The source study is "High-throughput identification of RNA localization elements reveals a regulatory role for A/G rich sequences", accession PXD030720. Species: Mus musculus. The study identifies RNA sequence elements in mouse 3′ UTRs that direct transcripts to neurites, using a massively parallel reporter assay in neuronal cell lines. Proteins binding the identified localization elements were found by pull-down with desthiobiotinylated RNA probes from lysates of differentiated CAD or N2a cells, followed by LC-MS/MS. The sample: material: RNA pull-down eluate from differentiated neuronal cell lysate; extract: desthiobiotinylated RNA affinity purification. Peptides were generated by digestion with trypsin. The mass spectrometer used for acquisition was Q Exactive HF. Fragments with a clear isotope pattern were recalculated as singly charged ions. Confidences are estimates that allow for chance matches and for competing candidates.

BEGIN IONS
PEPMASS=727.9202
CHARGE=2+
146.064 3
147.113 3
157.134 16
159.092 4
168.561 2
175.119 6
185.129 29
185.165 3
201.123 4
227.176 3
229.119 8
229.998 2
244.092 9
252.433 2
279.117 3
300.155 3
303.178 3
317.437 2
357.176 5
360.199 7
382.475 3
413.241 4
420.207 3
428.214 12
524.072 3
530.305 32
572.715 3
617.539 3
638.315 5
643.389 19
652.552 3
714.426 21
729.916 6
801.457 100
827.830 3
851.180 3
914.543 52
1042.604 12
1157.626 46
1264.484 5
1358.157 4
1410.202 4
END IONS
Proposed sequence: LALDQLSALGLGGAR (highly likely)
Calculated mass: 1453.8253 Da
Explained intensity: 84%
Fragment ions:
- 157.13: a2
- 175.12: y1
- 185.13: b2
- 201.12: int(LS)
- 229.12: int(LD)
- 244.09: int(DQ)
- 300.16: int(ALD)
- 303.18: y3
- 357.18: int(LDQ)
- 360.20: y4
- 413.24: b4
- 428.21: int(ALDQ)
- 530.31: y6
- 643.39: y7
- 714.43: y8
- 801.46: y9
- 914.54: y10
- 1042.60: y11
- 1157.63: y12